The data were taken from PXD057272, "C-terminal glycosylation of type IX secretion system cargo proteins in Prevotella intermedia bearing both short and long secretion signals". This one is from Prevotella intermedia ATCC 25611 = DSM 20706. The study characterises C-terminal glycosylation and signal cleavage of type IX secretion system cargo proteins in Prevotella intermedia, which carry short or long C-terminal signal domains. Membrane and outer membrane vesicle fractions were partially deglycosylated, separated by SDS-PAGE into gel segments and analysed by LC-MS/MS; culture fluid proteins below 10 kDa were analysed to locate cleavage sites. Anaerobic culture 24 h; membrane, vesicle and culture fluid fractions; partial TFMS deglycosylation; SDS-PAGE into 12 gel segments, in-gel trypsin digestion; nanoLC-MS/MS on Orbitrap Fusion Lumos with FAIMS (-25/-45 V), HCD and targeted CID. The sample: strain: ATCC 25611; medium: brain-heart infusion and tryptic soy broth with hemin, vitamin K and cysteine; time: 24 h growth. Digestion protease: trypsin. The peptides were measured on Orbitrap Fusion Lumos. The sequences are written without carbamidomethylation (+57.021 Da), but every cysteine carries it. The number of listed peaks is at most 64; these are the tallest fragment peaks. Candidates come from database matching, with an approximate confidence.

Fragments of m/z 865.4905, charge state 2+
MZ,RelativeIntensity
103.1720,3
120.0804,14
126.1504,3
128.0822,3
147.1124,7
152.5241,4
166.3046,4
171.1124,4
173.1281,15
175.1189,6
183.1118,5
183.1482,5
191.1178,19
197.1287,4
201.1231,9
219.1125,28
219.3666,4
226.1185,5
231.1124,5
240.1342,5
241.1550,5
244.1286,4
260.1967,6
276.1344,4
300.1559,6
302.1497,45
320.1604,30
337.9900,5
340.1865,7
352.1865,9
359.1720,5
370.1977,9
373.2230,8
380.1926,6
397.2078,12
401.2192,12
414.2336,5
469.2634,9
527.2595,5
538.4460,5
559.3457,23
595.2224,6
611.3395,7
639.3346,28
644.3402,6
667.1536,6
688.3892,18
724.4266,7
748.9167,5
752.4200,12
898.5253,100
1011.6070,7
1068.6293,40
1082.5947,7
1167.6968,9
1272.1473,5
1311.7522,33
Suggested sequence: AFTVGSVGIPIEGLEIK
Confidence in the match: very strong
PTMs: none
Chemical formula: C80H132N18O24
Calculated mass: 1728.9662 Da
Mass error: +0.2 ppm
Intensity explained: 73%
Bond coverage: 11 of 16
Labelled peaks: 120.0804: immonium F, 147.1124: y1, 171.1124: internal GI, 173.1281: internal TV-28, 183.1118: internal TV-18, 191.1178: a2, 201.1231: internal TV, 219.1125: b2, 226.1185: internal VGS-18, 244.1286: internal VGS, 260.1967: y2, 300.1559: internal IEG, 302.1497: b3-18, 320.1604: b3, 340.1865: internal PIE, 397.2078: internal PIEG, 401.2192: b4-18, 559.3457: y5, 639.3346: internal PIEGLE, 644.3402: b7-18, 688.3892: y6, 898.5253: y8, 1011.6070: y9, 1068.6293: y10, 1167.6968: y11, 1311.7522: y13